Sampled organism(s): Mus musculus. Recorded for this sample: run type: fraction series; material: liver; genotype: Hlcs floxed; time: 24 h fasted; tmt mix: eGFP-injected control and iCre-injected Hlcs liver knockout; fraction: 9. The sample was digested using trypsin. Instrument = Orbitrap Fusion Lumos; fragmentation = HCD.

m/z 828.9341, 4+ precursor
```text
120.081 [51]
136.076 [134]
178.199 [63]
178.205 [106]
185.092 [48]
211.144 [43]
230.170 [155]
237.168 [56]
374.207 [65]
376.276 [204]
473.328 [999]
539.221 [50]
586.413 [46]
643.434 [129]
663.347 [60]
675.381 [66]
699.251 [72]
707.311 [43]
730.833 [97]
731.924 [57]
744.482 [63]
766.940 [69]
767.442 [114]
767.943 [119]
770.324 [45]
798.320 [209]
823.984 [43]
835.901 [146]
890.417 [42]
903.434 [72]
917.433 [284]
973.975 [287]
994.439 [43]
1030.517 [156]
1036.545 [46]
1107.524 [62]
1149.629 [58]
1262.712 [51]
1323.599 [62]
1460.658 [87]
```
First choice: AQSHDC[+57.0215]VPVLSEHPLYILYTSGTTGLPK[+229.1629]
Match confidence: 99%
Mods: carbamidomethylation on C6 and a TMT 6/10/11-plex tag on K28; Chemical formula: C146[13C]4H235N36[15N]O45S; Calculated mass: 3311.7063 Da; Cleavages seen: 16 of 27; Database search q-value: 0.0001; Protein: Acyl-CoA synthetase short-chain family member 3, mitochondrial (Acss3, Q14DH7); Residues: 275-302; Observed mass: 3311.707 Da; Order not fixed by the main ion series: A1-D5, P8-V9, S11-E12, P14-L15, Y19-T23
Assigned peaks: 473.328 [y2+]; 973.975 [b17++]; 917.433 [b16++]; 798.320 [b7+]; 376.276 [y1+]; 1030.517 [b18++]; 230.170 [cleaved tag]; 835.901 [b15++]; 136.076 [imm Y]; 643.434 [y4+]; 730.833 [b13++]; 1460.658 [b13+]; 699.251 [b6+]; 675.381 [y11-NH3++]; 374.207 [internal PLY]; 744.482 [y5+]; 1323.599 [b12+]; 1107.524 [b10+]; 663.347 [internal PVLSEH]; 731.924 [y12-NH3++]; 237.168 [y2++]; 539.221 [b5+]; 586.413 [y3+]; 770.324 [a7+]; 211.144 [internal PL]; 994.439 [b9+]